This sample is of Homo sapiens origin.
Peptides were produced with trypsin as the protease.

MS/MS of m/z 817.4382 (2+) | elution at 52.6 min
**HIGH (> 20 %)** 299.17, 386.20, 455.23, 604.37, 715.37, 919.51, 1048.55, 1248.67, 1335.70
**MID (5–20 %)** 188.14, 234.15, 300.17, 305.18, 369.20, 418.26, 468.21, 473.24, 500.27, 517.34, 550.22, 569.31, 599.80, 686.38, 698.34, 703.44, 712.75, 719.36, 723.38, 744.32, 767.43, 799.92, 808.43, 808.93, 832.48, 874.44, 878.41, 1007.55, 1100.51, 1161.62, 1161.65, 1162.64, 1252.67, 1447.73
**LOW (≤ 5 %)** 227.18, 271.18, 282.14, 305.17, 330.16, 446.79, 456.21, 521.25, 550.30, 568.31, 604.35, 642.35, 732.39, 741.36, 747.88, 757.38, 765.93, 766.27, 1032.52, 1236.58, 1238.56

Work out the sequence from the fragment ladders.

The uncharged mass of the precursor at m/z 817.4382 (2+) is 1632.862 Da.

y ions, from the C-terminus, starting at water plus a proton (19.018):
y2 234.15: +215.13 = a gap (could be K + S, in either order)
y3 305.18: +71.03 = A
y4 418.26: +113.08 = L/I
y5 517.34: +99.08 = V
y6 604.37: +87.03 = S
y7 703.44: +99.07 = V
y8 832.48: +129.04 = E
y9 919.51: +87.03 = S
y10 1048.55: +129.04 = E
y12 1248.67: +200.12 = a gap (could be L/I + S, or T + V, in either order)
y13 1335.70: +87.03 = S
What is left from the last y ion to MH+: 298.17 = unidentified residues

The b ions, taken from the N-terminus, build up from a proton (1.007):
b? 299.17: +298.16 = unidentified residues
b? 386.20: +87.03 = S
b? 473.24: +87.04 = S
b? 715.37: +242.13 = a gap (could be E + L/I, or K + N, in either order)

Across the two ladders, b 473.24 to the complement of y 1048.55: 113.09 = L/I

Combined: (298.16 Da)SSLESEVSVLA(215.13 Da). These steps give only the mass of each gap. L is written for L/I.

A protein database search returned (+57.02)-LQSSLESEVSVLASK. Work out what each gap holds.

- (+57.02)-LQ: calculated 298.164, observed 298.16
- SK: calculated 215.127, observed 215.13
Whole peptide: calculated 1632.857 Da, measured 1632.862.

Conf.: 85%
What each peak is: y2 at 234.15; a2 at 271.18; b2-NH3 at 282.14; b2 at 299.17; y3 at 305.18; b3 at 386.20; y4 at 418.26; b4-H2O at 455.23; b4-NH3 at 456.21; b4 at 473.24; y5 at 517.34; b5-H2O at 568.31; y6 at 604.37; b6-NH3 at 698.34; y7 at 703.44; b6 at 715.37; y14-H2O²⁺ at 723.38; y14²⁺ at 732.39; precursor-H2O²⁺ at 808.43; precursor-NH3²⁺ at 808.93; y8 at 832.48; y9 at 919.51; y10 at 1048.55; b10-NH3 at 1100.51; y12 at 1248.67; y13 at 1335.70